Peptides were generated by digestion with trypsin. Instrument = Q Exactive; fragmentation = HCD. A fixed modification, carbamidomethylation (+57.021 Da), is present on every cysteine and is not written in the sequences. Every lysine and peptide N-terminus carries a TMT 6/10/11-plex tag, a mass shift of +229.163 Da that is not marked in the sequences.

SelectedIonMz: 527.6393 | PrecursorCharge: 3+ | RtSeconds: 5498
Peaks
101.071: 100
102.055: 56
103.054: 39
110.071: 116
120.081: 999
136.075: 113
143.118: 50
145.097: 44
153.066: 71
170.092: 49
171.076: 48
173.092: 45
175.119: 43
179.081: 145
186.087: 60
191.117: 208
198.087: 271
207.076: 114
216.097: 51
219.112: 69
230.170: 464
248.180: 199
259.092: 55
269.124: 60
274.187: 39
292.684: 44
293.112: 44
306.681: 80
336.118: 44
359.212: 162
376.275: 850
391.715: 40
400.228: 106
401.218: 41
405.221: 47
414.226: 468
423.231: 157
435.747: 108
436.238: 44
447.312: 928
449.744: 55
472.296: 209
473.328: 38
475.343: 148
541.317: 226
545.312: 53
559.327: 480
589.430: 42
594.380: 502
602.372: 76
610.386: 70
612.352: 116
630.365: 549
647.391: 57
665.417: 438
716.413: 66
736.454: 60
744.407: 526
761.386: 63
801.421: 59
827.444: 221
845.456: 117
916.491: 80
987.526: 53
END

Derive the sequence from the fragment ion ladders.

Neutral precursor mass: 1579.896 Da, from m/z 527.6393 at charge 3+.

Starting from water plus a proton (19.018), the y series reads from the C-terminus:
y1 376.275: +357.257 = K(+229.16)
y2 447.312: +71.037 = A
y3 594.380: +147.068 = F
y4 665.417: +71.037 = A
y5 736.454: +71.037 = A
From the last y ion to the whole peptide (MH+): 844.45 = a gap (residues unknown)

b series, read from the N-terminus, starting from a proton (1.007):
b1 359.212: +358.205 = E with the terminal +229.16
b2 472.296: +113.084 = L/I
b3 559.327: +87.031 = S
b4 630.365: +71.038 = A
b5 744.407: +114.042 = N
b6 845.456: +101.049 = T
b7 916.491: +71.035 = A
b8 987.526: +71.035 = A
Subtract the last b ion from the whole peptide (MH+, less water): 575.37 = a gap (residues unknown)

The assignment is ELSANTAAFAK, and calculation gives its mass as 1579.898 Da. The mass differences alone cannot distinguish L from I.

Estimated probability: 99%
Identified fragments: imm E = 102.055; imm F = 120.081; internal TA-CO = 145.097; internal TA = 173.092; internal AN = 186.087; internal AF-CO = 191.117; internal NT-H2O = 198.087; internal NT = 216.097; internal AF = 219.112; intact tag = 230.170; b1 = 359.212; y1 = 376.275; y2 = 447.312; b2 = 472.296; b3-H2O = 541.317; b3 = 559.327; y3 = 594.380; a4 = 602.372; b4-H2O = 612.352; b4 = 630.365; y4 = 665.417; a5 = 716.413; y5 = 736.454; b5 = 744.407; b6-H2O = 827.444; b6 = 845.456; b7 = 916.491; b8 = 987.526